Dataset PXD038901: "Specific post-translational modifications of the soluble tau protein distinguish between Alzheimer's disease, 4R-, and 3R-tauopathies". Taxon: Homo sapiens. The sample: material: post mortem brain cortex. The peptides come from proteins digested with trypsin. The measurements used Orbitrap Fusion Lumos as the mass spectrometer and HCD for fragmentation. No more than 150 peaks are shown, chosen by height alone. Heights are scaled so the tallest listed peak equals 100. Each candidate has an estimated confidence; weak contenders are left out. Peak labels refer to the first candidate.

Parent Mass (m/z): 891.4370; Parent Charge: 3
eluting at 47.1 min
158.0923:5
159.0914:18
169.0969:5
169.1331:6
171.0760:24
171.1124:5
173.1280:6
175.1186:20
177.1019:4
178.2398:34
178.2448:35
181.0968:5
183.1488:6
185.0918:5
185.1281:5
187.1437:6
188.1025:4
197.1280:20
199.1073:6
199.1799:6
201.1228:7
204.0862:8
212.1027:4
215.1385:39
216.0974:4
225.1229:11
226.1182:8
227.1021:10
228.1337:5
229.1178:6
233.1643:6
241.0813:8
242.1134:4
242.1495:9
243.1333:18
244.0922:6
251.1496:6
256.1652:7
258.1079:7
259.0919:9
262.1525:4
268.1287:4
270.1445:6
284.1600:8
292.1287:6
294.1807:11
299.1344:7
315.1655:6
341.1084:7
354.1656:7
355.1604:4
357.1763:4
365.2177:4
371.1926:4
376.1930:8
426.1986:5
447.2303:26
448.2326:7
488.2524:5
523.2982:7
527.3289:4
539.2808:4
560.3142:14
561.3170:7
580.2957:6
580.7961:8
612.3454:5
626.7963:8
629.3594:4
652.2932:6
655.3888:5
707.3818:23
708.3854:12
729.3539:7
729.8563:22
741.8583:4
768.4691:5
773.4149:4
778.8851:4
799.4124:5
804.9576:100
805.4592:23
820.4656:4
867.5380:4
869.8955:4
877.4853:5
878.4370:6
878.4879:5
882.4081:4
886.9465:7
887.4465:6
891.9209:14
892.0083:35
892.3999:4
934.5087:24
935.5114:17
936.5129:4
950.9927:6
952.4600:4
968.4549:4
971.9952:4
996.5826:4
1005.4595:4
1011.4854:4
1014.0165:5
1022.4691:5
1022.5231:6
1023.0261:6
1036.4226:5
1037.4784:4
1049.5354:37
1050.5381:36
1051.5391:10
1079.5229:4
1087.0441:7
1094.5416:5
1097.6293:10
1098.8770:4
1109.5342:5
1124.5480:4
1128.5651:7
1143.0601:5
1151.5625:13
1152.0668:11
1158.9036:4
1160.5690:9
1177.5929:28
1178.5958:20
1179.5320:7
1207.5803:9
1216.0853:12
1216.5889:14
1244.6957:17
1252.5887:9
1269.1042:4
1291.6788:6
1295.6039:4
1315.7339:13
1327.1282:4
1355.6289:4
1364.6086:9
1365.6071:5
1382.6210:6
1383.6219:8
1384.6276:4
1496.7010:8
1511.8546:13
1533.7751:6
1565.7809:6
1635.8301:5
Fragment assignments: a2 = 215.14; y10 = 1049.54; y10+i = 1050.54; y11 = 1177.59; y4 = 447.23; y9 = 934.51; y6 = 707.38; y11+i = 1178.60; y1 = 175.12; b2 = 243.13; immonium W = 159.09; y9+i = 935.51; y5 = 560.31; y6+i = 708.39; b2-18 = 225.12; y10+2i = 1051.54; y11-17 = 1160.57; b12-18 = 1364.61; y3 = 376.19; y11-18(2+)+i = 580.80; b12+i = 1383.62; b3-18 = 354.17; y5+i = 561.32; y4+i = 448.23; y11-18(2+) = 580.30; b12 = 1382.62; y14 = 1533.78; y8 = 877.49; b12-18+i = 1365.61; y1-17 = 158.09; y8+i = 878.49; GGL internal = 228.13; y9+2i = 936.51; b15(2+) = 869.90; b12+2i = 1384.63; y7 = 820.47; IQN[Deamidated] internal = 357.18
Peptide: ELEEETGLHTGWIQN[Deamidated]GGLFIASNR
Confidence: very strong, 99%
Bond coverage: 13 of 23; Precursor neutral mass: 2671.289 Da; Order not fixed by the main ion series: E1-L2, E3-T10, G11-W12, S22-N23